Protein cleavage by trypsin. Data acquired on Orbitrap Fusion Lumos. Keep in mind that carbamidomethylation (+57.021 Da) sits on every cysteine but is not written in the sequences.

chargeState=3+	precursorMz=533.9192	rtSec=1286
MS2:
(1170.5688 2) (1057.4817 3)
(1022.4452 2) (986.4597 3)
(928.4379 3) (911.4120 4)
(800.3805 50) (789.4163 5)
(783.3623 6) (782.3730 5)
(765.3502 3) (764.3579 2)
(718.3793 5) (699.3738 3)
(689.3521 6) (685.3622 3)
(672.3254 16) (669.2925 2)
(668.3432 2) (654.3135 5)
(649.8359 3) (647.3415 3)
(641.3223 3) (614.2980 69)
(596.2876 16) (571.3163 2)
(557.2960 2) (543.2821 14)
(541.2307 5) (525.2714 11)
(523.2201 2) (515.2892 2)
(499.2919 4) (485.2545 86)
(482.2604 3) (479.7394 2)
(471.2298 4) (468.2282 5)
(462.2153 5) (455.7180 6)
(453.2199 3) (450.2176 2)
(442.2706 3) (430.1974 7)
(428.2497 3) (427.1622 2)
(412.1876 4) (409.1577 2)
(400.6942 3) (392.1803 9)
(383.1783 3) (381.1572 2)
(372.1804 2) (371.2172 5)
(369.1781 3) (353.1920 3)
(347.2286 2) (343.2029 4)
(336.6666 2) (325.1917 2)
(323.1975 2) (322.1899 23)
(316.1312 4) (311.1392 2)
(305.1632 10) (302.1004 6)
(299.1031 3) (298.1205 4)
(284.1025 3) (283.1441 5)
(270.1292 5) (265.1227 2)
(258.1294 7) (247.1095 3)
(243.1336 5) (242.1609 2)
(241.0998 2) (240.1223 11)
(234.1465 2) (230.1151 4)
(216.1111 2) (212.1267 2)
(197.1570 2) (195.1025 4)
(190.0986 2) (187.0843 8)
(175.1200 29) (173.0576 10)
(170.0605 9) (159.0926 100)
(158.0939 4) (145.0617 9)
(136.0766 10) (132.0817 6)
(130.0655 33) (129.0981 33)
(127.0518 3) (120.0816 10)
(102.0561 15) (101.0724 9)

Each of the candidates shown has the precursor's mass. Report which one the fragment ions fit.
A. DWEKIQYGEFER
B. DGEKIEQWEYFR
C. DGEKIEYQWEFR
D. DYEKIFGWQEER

Best fit: B

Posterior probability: 0.99
Peaks accounted for: {"101.0724": "imm. Q", "102.0561": "imm. E", "120.0816": "imm. F", "136.0766": "imm. Y", "145.0617": "a2", "158.0939": "y1-NH3", "159.0926": "imm. W", "173.0576": "b2", "175.1200": "y1", "243.1336": "y3²⁺", "283.1441": "internal YF-CO", "298.1205": "internal WE-H2O", "302.1004": "b3", "305.1632": "y2-NH3", "311.1392": "internal YF", "316.1312": "internal WE", "322.1899": "y2", "336.6666": "b6²⁺", "392.1803": "b7-NH3²⁺", "400.6942": "b7²⁺", "412.1876": "b4-H2O", "430.1974": "b4", "455.7180": "y6-H2O²⁺", "468.2282": "y3-NH3", "485.2545": "y3", "499.2919": "internal KIEQ", "515.2892": "a5", "525.2714": "b5-H2O", "543.2821": "b5", "596.2876": "y4-H2O", "614.2980": "y4", "641.3223": "y9-NH3²⁺", "649.8359": "y9²⁺", "654.3135": "b6-H2O", "672.3254": "b6", "782.3730": "b7-H2O", "783.3623": "b7-NH3", "800.3805": "b7", "911.4120": "y6-NH3", "928.4379": "y6", "986.4597": "b8", "1057.4817": "y7", "1170.5688": "y8"}
Likely also present: TQLVEQIAANADISK/3 at m/z 534.29, with b2 230.1151, y2 234.1465, b3 343.2029, y3 347.2286, b4 442.2706, b5 571.3163, y6 647.3415, b6 699.3738, y7 718.3793, y8 789.4163